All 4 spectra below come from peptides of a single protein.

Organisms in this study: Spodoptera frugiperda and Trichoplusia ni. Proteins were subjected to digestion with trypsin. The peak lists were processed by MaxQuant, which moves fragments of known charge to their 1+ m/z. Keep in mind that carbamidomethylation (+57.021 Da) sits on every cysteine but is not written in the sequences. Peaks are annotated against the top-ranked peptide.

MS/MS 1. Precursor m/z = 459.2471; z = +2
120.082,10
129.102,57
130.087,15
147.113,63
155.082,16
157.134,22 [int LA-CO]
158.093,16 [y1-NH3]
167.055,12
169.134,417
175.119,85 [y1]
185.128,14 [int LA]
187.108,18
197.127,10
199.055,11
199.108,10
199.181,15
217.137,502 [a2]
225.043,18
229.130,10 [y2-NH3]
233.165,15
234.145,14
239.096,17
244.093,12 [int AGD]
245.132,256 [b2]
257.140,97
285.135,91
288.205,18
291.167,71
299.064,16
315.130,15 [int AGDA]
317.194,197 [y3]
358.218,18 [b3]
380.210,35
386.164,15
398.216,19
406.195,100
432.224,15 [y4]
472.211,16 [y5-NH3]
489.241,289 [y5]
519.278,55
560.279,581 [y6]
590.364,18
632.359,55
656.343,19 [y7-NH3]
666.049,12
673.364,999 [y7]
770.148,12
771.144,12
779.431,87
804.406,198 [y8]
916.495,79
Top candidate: LMLAGDAAR, 99%

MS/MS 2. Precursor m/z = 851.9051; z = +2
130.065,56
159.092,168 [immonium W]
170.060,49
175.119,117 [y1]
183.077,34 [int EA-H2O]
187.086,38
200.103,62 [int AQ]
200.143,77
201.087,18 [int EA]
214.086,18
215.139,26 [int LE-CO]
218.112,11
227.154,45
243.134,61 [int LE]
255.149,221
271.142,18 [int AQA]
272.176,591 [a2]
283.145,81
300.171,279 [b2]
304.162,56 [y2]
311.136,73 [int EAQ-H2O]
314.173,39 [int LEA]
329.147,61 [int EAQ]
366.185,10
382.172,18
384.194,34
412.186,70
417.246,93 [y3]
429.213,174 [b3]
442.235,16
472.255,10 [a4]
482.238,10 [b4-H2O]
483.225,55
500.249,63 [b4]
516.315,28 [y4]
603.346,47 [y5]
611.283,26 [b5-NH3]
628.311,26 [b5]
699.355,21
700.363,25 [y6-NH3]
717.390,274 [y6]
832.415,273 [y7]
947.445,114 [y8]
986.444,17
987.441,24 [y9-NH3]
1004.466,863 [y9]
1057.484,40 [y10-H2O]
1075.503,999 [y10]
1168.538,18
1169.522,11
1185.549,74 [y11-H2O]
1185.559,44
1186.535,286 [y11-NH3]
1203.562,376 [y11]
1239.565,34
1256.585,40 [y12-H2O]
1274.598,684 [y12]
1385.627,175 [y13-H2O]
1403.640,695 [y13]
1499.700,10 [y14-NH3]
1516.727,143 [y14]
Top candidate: WLEAQAGDDNSVLER, 99%

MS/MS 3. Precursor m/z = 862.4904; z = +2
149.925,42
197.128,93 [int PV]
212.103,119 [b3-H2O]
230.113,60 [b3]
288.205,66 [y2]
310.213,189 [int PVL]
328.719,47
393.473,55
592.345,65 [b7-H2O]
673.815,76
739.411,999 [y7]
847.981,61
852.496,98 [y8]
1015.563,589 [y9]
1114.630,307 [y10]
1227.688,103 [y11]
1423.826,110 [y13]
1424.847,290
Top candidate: GATAPVLVYIPPGAELR, 99%

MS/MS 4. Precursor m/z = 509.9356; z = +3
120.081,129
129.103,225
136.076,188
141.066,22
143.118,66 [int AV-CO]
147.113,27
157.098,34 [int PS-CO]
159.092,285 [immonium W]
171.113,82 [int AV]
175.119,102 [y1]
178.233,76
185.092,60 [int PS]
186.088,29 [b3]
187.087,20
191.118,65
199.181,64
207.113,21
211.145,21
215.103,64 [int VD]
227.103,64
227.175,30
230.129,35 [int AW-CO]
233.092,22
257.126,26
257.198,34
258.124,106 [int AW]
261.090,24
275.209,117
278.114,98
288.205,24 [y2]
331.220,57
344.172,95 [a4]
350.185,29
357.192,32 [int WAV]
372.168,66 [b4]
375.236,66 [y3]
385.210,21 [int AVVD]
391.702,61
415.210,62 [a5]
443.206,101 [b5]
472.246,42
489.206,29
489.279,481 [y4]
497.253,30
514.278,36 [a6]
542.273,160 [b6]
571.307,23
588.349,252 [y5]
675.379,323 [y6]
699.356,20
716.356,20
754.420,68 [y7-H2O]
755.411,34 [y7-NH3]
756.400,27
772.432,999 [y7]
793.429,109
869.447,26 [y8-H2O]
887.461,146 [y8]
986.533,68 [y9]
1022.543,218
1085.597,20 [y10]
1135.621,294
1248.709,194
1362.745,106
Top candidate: GGAWAVVDPSVNSLR, 99%

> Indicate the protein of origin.
Acetyl-CoA carboxylase isoform X1 (LOC113498903, A0A7E5W2N9, Trichoplusia ni).